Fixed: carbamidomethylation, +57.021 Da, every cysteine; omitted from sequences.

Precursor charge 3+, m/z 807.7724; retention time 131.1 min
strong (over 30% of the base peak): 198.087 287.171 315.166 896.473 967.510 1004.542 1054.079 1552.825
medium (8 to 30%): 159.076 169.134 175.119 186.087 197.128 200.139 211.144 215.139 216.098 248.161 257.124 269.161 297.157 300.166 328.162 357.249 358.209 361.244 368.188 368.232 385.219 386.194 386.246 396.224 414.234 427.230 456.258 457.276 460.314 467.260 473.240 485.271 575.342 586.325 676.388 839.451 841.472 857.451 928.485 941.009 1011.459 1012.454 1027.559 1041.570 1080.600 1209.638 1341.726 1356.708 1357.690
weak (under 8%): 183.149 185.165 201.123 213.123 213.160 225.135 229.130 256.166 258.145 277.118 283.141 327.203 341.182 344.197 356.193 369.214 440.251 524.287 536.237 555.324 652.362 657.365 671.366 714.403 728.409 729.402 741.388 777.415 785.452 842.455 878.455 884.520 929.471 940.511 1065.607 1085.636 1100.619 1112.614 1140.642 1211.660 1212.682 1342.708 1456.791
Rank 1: GTGVVAGGAAKPVFELAGYTDVLTK
Confidence: firm, 99%
Elemental formula: C110H177N27O34; Error: +0.1 ppm; Protein's organism: Aquifex aeolicus; Observed mass: 2420.295 Da; Stretches of unproven order: G1-T2, G8-A10, P12-V13, T24-K25
What each peak is: y2 = 248.161; y3 = 361.244; y4 = 460.314; y5 = 575.342; y6 = 676.388; y7 = 839.451; y8 = 896.473; y9 = 967.510; y10 = 1080.600; y11 = 1209.638; y12 = 1356.708; y14 = 1552.825; y18^2+ = 940.511; y20^2+ = 1004.542; y21^2+ = 1054.079; b2 = 159.076; b3 = 216.098; b4 = 315.166; b5 = 414.234; b6 = 485.271; b10 = 741.388; b13 = 1065.607; b14 = 1212.682; b15 = 1341.726; b15^2+ = 671.366; y8-18 = 878.455; b3-18 = 198.087; b4-18 = 297.157; b5-18 = 396.224; b6-18 = 467.260; b7-18 = 524.287; a4 = 287.171; a6 = 457.276; int PV-28 = 169.134; int VL-28 = 185.165; int AGG = 186.087; int PV = 197.128; int AK = 200.139; int VL = 213.160; int LT = 215.139; int GVV = 256.166; int AGGA = 257.124; int TGV = 258.145; int FE = 277.118; int GVVA = 327.203; int PVF = 344.197; int AAKP = 368.232; int PVFE = 473.240; int PVFEL = 586.325; int PVFELA = 657.365; y18^2+ isotope = 941.009

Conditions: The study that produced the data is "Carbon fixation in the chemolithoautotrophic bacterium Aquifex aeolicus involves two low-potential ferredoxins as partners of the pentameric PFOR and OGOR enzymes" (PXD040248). The sample derives from Aquifex aeolicus. Sample conditions: strain: VF5; material: cells; medium: SME mineral medium with thiosulfate under H2/CO2; time: late exponential phase; extract: total protein extract (5% SDS), S-Trap digestion. Digestion was done with trypsin. The instrument was Q Exactive, and the fragmentation method was HCD.